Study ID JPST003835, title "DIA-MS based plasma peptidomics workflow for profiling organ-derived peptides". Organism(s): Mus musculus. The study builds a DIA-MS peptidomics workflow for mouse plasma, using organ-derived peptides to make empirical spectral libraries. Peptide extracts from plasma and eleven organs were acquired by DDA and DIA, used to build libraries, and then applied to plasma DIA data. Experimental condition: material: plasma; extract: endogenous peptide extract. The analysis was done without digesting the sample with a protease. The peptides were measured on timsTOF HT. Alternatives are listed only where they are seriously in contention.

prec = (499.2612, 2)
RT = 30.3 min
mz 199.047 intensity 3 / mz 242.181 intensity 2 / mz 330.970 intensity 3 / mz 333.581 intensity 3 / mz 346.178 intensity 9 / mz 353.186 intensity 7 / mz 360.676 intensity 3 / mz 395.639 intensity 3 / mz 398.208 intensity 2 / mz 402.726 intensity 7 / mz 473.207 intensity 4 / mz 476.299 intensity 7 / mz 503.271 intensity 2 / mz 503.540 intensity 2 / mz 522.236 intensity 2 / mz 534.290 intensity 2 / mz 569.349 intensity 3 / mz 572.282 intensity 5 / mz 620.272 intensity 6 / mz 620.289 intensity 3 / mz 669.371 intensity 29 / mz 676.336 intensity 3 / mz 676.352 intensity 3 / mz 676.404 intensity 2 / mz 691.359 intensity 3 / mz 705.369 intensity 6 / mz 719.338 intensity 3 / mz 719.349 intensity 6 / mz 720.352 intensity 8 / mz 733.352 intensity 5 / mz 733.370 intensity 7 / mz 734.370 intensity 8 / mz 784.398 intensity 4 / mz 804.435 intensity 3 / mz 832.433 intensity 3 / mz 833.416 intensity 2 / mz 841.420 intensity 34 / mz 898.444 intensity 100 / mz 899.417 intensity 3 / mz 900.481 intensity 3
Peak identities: b6 = 572.282, y5 = 669.371, a7 = 691.359, b7 = 719.349, y6 = 784.398, a8 = 804.435, b8 = 832.433, y7 = 841.420, y8 = 898.444
Suggested sequence: VGGDSRFIF
Confidence: 99%
Modified residues: none; Monoisotopic mass: 996.5029 Da; Mass error: +5.0 ppm; Share of listed intensity explained: 59%; Bonds covered: 7 of 8; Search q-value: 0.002; Protein match: Growth factor receptor-bound protein 7 (Grb7, Q03160); Species: Mus musculus